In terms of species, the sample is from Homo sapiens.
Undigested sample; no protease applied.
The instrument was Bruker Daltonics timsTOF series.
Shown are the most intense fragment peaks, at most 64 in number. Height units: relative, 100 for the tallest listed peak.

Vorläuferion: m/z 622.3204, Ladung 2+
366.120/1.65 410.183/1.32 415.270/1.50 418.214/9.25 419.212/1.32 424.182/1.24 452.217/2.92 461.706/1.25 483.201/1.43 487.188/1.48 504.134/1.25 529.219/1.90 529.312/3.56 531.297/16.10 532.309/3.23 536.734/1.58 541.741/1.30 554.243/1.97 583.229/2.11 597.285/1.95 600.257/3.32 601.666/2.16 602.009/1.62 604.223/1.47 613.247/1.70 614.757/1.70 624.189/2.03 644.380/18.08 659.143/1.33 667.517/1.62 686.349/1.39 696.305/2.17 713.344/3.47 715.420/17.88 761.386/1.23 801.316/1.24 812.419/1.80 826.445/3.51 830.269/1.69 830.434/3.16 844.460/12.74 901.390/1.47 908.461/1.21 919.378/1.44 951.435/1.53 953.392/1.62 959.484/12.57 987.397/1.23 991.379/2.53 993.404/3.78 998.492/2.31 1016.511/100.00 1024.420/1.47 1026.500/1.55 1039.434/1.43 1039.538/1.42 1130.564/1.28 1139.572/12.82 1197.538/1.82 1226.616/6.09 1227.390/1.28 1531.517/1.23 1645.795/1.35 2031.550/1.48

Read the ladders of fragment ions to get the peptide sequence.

Precursor: m/z 622.3204; charge: 2+; neutral mass: 1242.626 Da.

The y series is read from the C-terminus and starts from water plus a proton (19.018):
y? 418.214: +399.196 = a gap of unknown composition
y? 531.297: +113.083 = L/I
y? 644.380: +113.083 = L/I
y? 715.420: +71.040 = A
y? 844.460: +129.040 = E
y? 959.484: +115.024 = D
y? 1016.511: +57.027 = G
Beyond the last y ion, up to the whole peptide (MH+): 227.12 = perhaps A + R, or L/I + N, or Q + V (order unknown)

The b ions, taken from the N-terminus, build up from a proton (1.007):
b? 529.219: +528.212 = a gap of unknown composition
b? 600.257: +71.038 = A
b? 713.344: +113.087 = L/I
b? 1039.538: +326.194 = a gap of unknown composition
Remainder from the last b ion to MH+ minus water: 186.08 = W

Given the precursor mass, the b ion at 1039.538 and the y ion at 418.214 break bonds that are 213.11 apart: perhaps G + R, or N + V (order unknown)

That gives (227.12 Da)GDEALL(213.11 Da)W; these steps do not settle the rest. Each L may be isoleucine.

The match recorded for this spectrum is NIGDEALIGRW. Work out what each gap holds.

NI accounts for the 227.12 gap (calc. 227.127).
GR accounts for the 213.11 gap (calc. 213.123).
Its calculated mass is 1242.636 Da, and the precursor gives 1242.626.

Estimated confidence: 0.99
Assignments:
y3: 418.214
y3 isotope: 419.212
b5: 529.219
y4: 531.297
y4 isotope: 532.309
b6-NH3: 583.229
b6: 600.257
y5: 644.380
b7-NH3: 696.305
b7: 713.344
y6: 715.420
y7: 844.460
y8: 959.484
y9-H2O: 998.492
y9: 1016.511
b10: 1039.538